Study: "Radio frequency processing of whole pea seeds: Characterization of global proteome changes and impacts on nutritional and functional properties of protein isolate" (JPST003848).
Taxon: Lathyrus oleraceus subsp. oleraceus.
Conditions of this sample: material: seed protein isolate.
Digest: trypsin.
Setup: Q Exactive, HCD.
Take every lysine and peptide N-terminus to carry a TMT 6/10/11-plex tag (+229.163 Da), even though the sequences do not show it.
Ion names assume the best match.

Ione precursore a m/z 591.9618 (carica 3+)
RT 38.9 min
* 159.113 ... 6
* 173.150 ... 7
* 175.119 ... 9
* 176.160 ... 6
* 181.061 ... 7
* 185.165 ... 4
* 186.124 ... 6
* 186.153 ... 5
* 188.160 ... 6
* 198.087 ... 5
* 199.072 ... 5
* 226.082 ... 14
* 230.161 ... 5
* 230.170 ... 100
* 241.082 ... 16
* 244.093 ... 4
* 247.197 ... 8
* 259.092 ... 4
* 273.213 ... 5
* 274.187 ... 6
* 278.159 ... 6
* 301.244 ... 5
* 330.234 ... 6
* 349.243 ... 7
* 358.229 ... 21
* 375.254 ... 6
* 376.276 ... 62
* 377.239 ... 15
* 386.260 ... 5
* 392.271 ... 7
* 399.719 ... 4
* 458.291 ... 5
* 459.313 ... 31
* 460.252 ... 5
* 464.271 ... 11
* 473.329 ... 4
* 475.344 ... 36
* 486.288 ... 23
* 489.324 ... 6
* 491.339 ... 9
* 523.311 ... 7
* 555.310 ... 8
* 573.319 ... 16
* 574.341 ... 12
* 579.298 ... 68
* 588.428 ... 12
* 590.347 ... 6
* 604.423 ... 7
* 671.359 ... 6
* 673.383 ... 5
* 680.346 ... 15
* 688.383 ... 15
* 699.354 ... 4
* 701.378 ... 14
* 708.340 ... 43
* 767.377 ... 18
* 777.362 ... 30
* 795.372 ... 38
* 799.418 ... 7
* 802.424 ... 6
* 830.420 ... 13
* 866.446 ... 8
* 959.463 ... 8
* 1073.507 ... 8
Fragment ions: 376.276 y1 | 523.311 y2 | 377.239 b1 | 464.271 b2 | 579.298 b3 | 708.340 b4 | 795.372 b5 | 459.313 y2-CH4SO | 574.341 y3-CH4SO | 688.383 y4-CH4SO | 777.362 b5-H2O | 349.243 a1 | 680.346 a4 | 767.377 a5 | 230.170 intact tag
Possible sequences:
- FSDESVQNDM[+15.9949]K (prob. 0.99)
Theoretical neutral mass: 1772.8657 Da
Mass error: -1.2 ppm
Residues whose order the peaks leave open: V6-D9